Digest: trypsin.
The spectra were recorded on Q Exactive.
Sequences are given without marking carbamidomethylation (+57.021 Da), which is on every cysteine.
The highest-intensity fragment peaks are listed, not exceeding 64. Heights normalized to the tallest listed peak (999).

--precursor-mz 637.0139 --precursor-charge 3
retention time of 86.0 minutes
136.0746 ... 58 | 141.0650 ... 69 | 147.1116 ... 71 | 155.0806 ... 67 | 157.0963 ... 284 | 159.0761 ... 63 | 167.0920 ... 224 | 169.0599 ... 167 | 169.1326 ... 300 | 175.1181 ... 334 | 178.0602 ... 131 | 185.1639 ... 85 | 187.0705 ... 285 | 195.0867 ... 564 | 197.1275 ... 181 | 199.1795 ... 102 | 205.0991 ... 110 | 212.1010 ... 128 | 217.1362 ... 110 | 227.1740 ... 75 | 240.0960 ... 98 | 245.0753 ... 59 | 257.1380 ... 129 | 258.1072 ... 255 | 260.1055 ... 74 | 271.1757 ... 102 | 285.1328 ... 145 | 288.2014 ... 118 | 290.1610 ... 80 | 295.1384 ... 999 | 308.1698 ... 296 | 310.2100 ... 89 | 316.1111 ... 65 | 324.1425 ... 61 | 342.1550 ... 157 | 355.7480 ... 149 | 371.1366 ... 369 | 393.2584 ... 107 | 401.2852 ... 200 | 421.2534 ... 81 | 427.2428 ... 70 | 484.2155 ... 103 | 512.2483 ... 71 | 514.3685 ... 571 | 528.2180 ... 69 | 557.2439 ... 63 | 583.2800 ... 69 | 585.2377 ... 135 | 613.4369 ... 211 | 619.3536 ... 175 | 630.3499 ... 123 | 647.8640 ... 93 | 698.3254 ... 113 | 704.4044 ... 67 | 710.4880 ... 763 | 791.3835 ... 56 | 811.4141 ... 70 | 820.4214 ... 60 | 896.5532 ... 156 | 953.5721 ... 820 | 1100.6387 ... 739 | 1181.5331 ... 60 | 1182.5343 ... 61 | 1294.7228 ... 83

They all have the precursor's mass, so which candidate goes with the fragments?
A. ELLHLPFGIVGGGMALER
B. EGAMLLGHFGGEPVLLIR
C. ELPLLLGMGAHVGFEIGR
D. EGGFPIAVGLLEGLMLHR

Option B, EGAMLLGHFGGEPVLLIR. How many b and y ions does each candidate match? 1 for A, 17 for B, 1 for C and 3 for D.

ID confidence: 0.99
Peak annotations:
- y9, 953.5721
- y6, 710.4880
- y10, 1100.6387
- y4, 514.3685
- int GH, 195.0867
- b4-H2O, 371.1366
- y1, 175.1181
- int PV-CO, 169.1326
- int LGH, 308.1698
- b2, 187.0705
- b3, 258.1072
- int GH-CO, 167.0920
- y5, 613.4369
- y3, 401.2852
- int PV, 197.1275
- y11 2+, 619.3536
- b2-H2O, 169.0599
- int GHF, 342.1550
- y8, 896.5532
- y6 2+, 355.7480
- int HF, 285.1328
- int HF-CO, 257.1380
- y2, 288.2014
- b5-H2O, 484.2155
- int LL-CO, 199.1795
- y2-NH3, 271.1757
- b3-H2O, 240.0960
- y12 2+, 647.8640
- int PVL, 310.2100
- y12, 1294.7228
- int LLGH, 421.2534
- int LL, 227.1740
- int GAM, 260.1055
- b16 2+, 811.4141
- y13 2+, 704.4044
- a2, 159.0761
- b12-H2O 13C, 1182.5343
- b12-H2O, 1181.5331
- b8-H2O, 791.3835